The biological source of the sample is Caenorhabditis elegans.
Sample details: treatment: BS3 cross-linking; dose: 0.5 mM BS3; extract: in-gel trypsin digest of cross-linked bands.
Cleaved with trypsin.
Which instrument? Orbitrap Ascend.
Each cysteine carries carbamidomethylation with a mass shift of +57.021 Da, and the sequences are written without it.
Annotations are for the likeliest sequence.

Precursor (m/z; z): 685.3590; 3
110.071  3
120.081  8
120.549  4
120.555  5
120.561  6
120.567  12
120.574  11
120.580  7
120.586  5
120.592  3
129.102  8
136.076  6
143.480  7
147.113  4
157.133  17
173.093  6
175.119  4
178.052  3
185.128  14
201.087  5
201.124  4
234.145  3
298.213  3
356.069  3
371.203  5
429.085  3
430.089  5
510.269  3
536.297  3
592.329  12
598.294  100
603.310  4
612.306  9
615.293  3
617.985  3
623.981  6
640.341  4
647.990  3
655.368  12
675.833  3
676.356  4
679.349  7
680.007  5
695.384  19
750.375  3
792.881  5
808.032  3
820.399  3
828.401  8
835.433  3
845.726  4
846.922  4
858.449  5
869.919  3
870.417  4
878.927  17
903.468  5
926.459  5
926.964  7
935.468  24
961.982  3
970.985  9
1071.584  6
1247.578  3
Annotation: no ion series assigned
Proposed peptide: none found
Observed mass: 2053.055 Da